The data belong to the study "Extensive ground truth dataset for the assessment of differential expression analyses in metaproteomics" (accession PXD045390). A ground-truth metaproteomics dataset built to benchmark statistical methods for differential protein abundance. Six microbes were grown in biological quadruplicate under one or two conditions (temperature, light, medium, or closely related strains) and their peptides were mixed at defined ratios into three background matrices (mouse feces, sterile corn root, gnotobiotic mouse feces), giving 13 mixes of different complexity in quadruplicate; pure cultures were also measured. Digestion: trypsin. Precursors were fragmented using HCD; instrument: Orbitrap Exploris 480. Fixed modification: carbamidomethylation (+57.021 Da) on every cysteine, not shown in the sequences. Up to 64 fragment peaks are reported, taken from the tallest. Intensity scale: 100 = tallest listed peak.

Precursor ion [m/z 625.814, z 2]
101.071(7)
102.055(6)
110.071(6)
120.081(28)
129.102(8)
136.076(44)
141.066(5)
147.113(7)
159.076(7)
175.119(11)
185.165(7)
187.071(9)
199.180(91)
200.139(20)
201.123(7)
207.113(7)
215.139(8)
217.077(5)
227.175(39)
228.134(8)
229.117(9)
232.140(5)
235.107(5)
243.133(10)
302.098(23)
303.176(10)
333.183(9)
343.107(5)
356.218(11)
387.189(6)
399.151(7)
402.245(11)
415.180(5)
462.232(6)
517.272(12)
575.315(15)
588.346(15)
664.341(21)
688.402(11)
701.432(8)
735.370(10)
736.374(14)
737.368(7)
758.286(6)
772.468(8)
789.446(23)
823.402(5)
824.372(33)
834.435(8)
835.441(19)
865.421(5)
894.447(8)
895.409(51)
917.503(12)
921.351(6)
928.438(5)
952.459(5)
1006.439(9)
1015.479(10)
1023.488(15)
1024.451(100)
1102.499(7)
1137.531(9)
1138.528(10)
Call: IIEACFDVAGR
Certainty: secure
Monoisotopic mass: 1249.6125 Da
Backbone bonds with an ion: 10 of 10
Stretches of unproven order: none
Assigned peaks:
ion	m/z
y9	1024.451
a2	199.180
y8	895.409
b2	227.175
y7	824.372
imm F	120.081
y6	664.341
y5	517.272
y4	402.245
y1	175.119
b3	356.218
internal-IE	243.133
y3	303.176
y10+i	1138.528
y10	1137.531
y9-H2O	1006.439
internal-IE-CO	215.139
internal-VAG	228.134
imm E	102.055
y2	232.140
Probable second peptide in the scan: ADDLVQDTIMK (2+), giving y1 147.113, b2 187.071, b3 302.098, b4 415.180, y6 735.370, y7 834.435